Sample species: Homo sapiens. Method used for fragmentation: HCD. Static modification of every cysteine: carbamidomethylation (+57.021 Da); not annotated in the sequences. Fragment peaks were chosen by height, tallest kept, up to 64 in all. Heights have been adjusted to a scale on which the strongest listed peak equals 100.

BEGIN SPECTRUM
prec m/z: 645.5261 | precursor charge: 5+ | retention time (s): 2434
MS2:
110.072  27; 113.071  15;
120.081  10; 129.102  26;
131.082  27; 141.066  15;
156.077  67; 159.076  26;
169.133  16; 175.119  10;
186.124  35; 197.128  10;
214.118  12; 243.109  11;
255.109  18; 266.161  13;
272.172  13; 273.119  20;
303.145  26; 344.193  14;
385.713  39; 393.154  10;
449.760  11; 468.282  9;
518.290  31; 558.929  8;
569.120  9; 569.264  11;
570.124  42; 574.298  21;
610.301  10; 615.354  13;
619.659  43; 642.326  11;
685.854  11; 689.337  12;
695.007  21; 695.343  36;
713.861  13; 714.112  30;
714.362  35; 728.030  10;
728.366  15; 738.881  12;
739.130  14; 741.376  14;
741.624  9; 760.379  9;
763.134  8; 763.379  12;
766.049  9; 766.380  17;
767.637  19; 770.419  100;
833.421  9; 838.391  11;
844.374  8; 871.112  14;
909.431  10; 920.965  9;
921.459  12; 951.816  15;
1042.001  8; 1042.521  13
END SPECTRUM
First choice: GTNVNQLNYRSHMELKTSDHKPVSALFH
Conf.: probable, 90%
Modified residues: none | Elemental formula: C140H219N43O43S | Calculated mass: 3222.5993 Da | Error: -1.6 ppm | Backbone bonds with an ion: 8 of 27 | Source protein: Inositol polyphosphate 5-phosphatase OCRL (OCRL, Q01968) | Taxon: Homo sapiens | Measured neutral mass: 3222.594 Da | Residues the ladder does not order: G1-T2, V4-D19, P22-V23, S24-L26
Marked peaks: 770.42 y7 | 156.08 y1 | 385.71 y7++ | 518.29 y9++ | 131.08 a2 | 110.07 imm H | 159.08 b2 | 303.15 y2 | 574.30 y5 | 273.12 b3 | 255.11 b3-H2O | 141.07 b2-H2O | 615.35 PVSALF internal | 449.76 y8++ | 120.08 imm F | 468.28 PVSAL internal